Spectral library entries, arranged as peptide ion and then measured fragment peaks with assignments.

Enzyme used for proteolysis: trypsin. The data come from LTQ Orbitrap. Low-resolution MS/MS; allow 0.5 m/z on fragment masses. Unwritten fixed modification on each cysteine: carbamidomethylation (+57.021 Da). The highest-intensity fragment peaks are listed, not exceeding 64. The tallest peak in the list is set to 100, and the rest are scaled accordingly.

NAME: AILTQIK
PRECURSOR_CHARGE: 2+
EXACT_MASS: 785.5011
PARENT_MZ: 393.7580
146.9(1)
157.0(15) a2
158.0(1)
159.0(1)
184.9(24) b2
186.0(2)
252.8(1)
260.1(2) y2
298.0(4) b3
301.7(1)
370.4(1)
384.1(4)
384.9(19) precursor-18^2
489.3(8) y4
490.5(3) y4 13C
527.1(1)
555.2(2)
584.3(1)
602.3(100) y5
603.2(27) y5 13C
604.2(2)
626.2(3)
627.3(1)
640.1(3) b6
//
Chance of being right: 90%

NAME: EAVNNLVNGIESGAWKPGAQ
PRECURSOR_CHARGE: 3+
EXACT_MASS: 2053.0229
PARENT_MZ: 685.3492
226.0(4)
372.1(90) y4
373.1(15) y4 13C
451.1(4) y9^2
500.1(56) y5
501.2(12) y5 13C
512.7(8) b10^2
515.6(8) y10^2
540.2(4)
577.3(14) b11^2
611.7(6) b12-18^2
620.8(19) b12^2
623.1(5) b6-18
628.8(6)
631.6(4)
635.2(7)
640.3(100) b13-18^2
641.3(14)
649.3(24) b13^2
657.7(5) y13^2
659.0(8)
660.1(4)
667.1(5)
668.1(7)
673.0(10)
673.7(7)
675.6(14) b14-18^2
676.4(10)
698.8(3)
722.1(3)
723.2(4) b7-17
740.2(14) b7
741.2(6) b7 13C
757.2(16) y7
758.3(6) y7 13C
763.5(4)
764.4(3)
769.6(6)
777.3(6)
778.0(83) b15^2
814.1(8) y8
815.0(5) y8 13C
832.7(4) b16-18^2
833.6(6)
841.8(55) b16^2
842.9(21)
844.0(4)
854.1(5) b8
901.1(4) y9
918.9(5)
943.3(7)
954.5(21) b19^2
955.3(9)
1007.2(3)
1024.3(16) b10
1025.3(9) b10 13C
1153.1(7)
1154.1(3)
1255.5(4)
1368.2(14)
1369.2(10)
1554.3(15)
1555.3(12)
1556.3(6)
//
Chance of being right: 99%

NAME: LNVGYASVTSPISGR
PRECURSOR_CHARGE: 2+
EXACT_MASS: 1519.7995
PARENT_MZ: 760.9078
319.1(7) y3
327.0(4) b3
488.1(3)
502.2(4)
529.3(56) y5
530.2(18)
547.2(11) b5
601.1(22) b6-17
602.2(5) b6-17 13C
616.3(71) y6
617.3(19) y6 13C
618.2(18)
619.0(3)
638.5(3)
645.3(5)
647.2(13) y13^2
647.9(13)
687.2(4) b7-18
688.2(6) b7-17
689.2(3) b7-17 13C
698.1(4)
705.1(8) b7
706.1(4) b7 13C
717.3(100) y7
718.3(29) y7 13C
719.2(5)
725.5(7)
742.6(7)
743.4(13)
744.3(3)
751.7(21) precursor-18^2
752.4(21)
769.0(12)
770.1(7)
786.1(13)
787.2(29) b8-17
788.2(14) b8-17 13C
804.3(19) b8
805.3(8) b8 13C
816.4(22) y8
817.5(9) y8 13C
870.2(11)
871.3(3)
886.6(3)
887.2(16) b9-18
888.2(14)
889.2(4)
903.4(48) y9
904.4(16) y9 13C
905.3(18) b9
906.3(9) b9 13C
956.2(9)
957.3(8)
974.3(47) y10
975.3(22) y10 13C
976.3(5)
992.3(15) b10
993.3(8) b10 13C
1137.3(7) y11
1194.4(17) y12
1195.5(8) y12 13C
1202.2(6)
1203.3(4)
1293.3(3)
//
Chance of being right: 99%